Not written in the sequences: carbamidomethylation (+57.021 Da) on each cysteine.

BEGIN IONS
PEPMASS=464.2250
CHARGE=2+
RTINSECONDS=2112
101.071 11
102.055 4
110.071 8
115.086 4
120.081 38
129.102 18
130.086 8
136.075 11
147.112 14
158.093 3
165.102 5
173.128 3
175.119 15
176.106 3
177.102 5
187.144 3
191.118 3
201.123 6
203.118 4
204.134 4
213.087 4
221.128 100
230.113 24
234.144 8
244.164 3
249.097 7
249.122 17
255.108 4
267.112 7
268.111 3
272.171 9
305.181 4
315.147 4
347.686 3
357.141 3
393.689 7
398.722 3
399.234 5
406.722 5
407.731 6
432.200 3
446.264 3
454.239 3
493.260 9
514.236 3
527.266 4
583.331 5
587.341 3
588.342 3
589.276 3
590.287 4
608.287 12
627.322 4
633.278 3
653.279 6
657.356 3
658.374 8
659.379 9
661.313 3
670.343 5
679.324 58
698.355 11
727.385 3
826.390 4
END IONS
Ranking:
1. TFADSTASK (0.99)
Modifications: none | Formula: C39H62N10O16 | Share of listed intensity explained: 52% | Bond coverage: 7 of 8 | Organism: Homo sapiens | Measured neutral mass: 926.435 Da
Peak annotations: 120.081 (immonium F), 129.102 (y1-H2O), 130.086 (y1-NH3), 147.112 (y1), 221.128 (a2), 234.144 (y2), 249.122 (b2), 305.181 (y3), 493.260 (y5), 608.287 (y6), 661.313 (y7-H2O), 679.324 (y7), 826.390 (y8)

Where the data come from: Organism: Homo sapiens. Recorded for this sample: material: primary fallopian tube epithelial cells. The proteins were cleaved with trypsin. For these spectra the fragmentation method was HCD.